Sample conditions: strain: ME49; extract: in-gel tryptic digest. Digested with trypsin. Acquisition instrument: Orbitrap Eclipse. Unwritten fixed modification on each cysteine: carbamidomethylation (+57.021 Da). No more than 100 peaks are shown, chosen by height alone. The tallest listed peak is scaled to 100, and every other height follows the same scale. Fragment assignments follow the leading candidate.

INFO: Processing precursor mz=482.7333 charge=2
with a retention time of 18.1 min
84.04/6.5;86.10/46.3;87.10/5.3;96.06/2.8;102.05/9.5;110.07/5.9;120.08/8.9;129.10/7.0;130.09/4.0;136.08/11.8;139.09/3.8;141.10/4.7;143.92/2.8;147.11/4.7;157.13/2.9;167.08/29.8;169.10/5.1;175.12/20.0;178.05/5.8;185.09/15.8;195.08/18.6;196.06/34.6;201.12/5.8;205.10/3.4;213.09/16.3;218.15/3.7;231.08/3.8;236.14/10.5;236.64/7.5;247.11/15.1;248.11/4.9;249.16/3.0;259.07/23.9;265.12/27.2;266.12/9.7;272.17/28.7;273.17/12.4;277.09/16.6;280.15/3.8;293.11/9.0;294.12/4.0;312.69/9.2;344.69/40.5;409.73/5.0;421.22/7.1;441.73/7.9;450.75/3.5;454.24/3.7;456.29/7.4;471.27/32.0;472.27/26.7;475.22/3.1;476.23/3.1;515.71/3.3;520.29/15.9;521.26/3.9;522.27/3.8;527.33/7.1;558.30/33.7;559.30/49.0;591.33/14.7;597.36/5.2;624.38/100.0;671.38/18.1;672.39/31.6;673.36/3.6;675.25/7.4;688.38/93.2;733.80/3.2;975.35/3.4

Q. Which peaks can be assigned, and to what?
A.
| m/z | ion |
|---|---|
| 84.04 | immonium E-H2O |
| 102.05 | a_1 |
| 175.12 | y_1 |
| 213.09 | b_2-CH4SO |
| 259.07 | b_2-H2O |
| 277.09 | b_2 |
| 312.69 | y_6-CH4SO 2+ |
| 344.69 | y_6 2+ |
| 421.22 | y_3 |
| 456.29 | y_4-CH4SO |
| 520.29 | y_4 |
| 527.33 | y_5-CH4SO |
| 591.33 | y_5 |
| 624.38 | y_6-CH4SO |
| 688.38 | y_6 |

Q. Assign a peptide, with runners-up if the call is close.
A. EM(ox)PAVM(ox)VR [99%]